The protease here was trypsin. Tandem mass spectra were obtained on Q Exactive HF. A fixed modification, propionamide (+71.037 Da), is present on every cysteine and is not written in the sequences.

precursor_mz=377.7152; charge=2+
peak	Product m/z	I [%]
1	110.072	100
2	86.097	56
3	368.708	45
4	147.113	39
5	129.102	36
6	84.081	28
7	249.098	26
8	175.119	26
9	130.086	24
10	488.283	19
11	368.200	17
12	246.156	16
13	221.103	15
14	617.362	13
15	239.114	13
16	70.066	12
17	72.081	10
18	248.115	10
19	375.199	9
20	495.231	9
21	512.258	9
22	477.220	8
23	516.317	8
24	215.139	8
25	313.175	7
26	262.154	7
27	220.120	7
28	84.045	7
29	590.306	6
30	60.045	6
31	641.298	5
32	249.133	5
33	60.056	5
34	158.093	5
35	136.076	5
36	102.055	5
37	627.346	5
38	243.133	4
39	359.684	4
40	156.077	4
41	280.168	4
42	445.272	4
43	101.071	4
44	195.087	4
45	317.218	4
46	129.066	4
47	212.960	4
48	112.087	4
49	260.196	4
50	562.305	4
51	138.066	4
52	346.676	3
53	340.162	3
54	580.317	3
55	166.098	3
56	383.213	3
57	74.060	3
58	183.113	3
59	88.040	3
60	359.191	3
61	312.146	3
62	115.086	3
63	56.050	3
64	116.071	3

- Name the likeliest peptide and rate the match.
  HTAGAGLK
Confidence: near certain

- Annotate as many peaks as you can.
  [(74.060, "Imm-T"), (84.081, "Imm-K-NH3"), (86.097, "Imm-L/I"), (101.071, "AG-CO internal"), (110.072, "Imm-H"), (129.066, "AG internal"), (129.102, "y1-H2O"), (130.086, "y1-NH3"), (147.113, "y1"), (221.103, "b2-H2O"), (239.114, "b2"), (260.196, "y2"), (317.218, "y3"), (368.708, "precursor-H2O++"), (477.220, "b6-H2O"), (495.231, "b6"), (516.317, "y6"), (590.306, "b7-H2O"), (617.362, "y7")]